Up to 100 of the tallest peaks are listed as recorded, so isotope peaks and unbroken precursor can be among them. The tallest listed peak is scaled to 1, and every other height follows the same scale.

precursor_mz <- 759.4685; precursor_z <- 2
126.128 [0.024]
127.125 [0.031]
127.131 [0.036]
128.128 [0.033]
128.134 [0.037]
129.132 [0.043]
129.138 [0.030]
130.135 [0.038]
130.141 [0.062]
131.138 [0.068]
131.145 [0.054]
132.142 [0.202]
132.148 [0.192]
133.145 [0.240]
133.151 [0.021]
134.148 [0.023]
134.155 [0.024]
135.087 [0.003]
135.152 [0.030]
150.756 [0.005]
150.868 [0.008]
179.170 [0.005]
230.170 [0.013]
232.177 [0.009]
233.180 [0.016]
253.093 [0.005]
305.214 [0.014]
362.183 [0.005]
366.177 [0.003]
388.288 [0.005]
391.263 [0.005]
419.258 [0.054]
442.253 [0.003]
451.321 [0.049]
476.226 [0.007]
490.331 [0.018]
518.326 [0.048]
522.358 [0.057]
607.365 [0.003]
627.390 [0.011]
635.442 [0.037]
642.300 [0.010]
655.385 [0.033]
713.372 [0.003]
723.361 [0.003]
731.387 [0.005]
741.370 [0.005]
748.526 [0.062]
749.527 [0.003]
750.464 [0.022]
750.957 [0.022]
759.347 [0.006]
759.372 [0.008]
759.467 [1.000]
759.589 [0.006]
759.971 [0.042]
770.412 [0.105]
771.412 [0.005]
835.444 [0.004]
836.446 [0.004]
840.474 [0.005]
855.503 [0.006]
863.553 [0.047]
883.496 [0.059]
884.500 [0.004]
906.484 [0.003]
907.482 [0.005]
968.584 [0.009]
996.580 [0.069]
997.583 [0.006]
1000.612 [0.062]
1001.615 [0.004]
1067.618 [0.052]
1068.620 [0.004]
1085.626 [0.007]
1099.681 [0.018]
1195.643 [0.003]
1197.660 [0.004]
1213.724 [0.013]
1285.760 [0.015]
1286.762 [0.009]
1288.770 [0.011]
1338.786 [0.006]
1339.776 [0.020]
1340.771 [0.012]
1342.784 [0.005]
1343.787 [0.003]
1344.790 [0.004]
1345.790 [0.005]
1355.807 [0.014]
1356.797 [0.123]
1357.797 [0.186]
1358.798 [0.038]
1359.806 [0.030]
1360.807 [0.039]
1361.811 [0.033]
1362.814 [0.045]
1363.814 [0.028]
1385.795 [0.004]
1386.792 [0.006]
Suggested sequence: [+304.2071]-NVHDLLAK[+304.2071]
Confidence: 99%
Elemental formula: C56[13C]14H118N14[15N]4O18; Monoisotopic mass: 1516.9223 Da; Intensity explained: 79%; Bond coverage: 7 of 7; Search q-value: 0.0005; Stretches of unproven order: none
Identified fragments:
ion	m/z
precursor^2+	759.47
tag reporter	133.15
tag reporter	132.14
tag reporter	132.15
b4	770.41
b6	996.58
tag reporter	131.14
y4	748.53
tag reporter	130.14
y6	1000.61
b5	883.50
y2	522.36
b1	419.26
tag reporter	131.15
b7	1067.62
y1	451.32
b2	518.33
y5	863.55
tag reporter	129.13
precursor^2+ isotope	759.97
tag reporter	130.14
y3	635.44
tag reporter	128.13
tag reporter	127.13
tag reporter	128.13
b3	655.39
tag reporter	127.13
tag reporter	135.15
tag reporter	129.14
tag reporter	134.16
tag reporter	126.13
tag reporter	134.15
precursor-NH3^2+	750.96
precursor-H2O^2+	750.46
tag reporter	133.15
a2	490.33
y7	1099.68
whole tag	305.21
a3	627.39
a6	968.58
a5	855.50
b6 isotope	997.58
b4 isotope	771.41
int(HD)	253.09
a1	391.26
b5 isotope	884.50
y6 isotope	1001.62
b7 isotope	1068.62
y4 isotope	749.53
b5^2+	442.25
int(HDL)	366.18

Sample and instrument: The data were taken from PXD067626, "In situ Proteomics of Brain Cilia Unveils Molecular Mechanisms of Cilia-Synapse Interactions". Sample species: Mus musculus. Sample details: extract: streptavidin-enriched biotinylated proteins; fraction: fraction 8. Proteolysis: trypsin. Fragmentation mode: HCD.